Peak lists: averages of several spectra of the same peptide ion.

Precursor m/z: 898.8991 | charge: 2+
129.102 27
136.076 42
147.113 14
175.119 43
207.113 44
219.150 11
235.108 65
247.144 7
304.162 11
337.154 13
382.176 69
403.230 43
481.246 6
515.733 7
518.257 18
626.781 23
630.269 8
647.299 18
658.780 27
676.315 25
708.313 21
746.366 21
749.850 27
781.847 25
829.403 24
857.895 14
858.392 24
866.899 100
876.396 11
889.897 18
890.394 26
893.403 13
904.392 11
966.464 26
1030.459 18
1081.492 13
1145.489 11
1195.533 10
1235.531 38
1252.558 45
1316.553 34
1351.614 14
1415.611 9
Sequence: SFFVGNDHM[Oxidation]VEDVER, 0.99
Theoretical neutral mass: 1795.7835 Da | Explained intensity: 84% | Bond coverage: 13 of 14 | Protein match: Fructose-1,6-bisphosphatase class 1 (fbp, P0A993) | Taxon: Escherichia coli
Ion assignments:
175.12	y1
207.11	a2
219.15	internal-FV-CO
235.11	b2
247.14	internal-FV
304.16	y2
382.18	b3
403.23	y3
481.25	b4
515.73	y8 2+
518.26	y4
626.78	y11-CH4SO 2+
630.27	y10 2+
647.30	y5
658.78	y11 2+
676.32	y12-CH4SO 2+
708.31	y12 2+
746.37	y6
749.85	y13-CH4SO 2+
781.85	y13 2+
829.40	y7-CH4SO
866.90	precursor-CH4SO 2+
876.40	a8
889.90	precursor-H2O 2+
890.39	precursor-H2O 2+ isotope
893.40	y7
904.39	b8
966.46	y8-CH4SO
1030.46	y8
1081.49	y9-CH4SO
1145.49	y9
1195.53	y10-CH4SO
1252.56	y11-CH4SO
1316.55	y11
1351.61	y12-CH4SO
1415.61	y12

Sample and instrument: Species of origin: Escherichia coli. Ion dissociation was performed by HCD.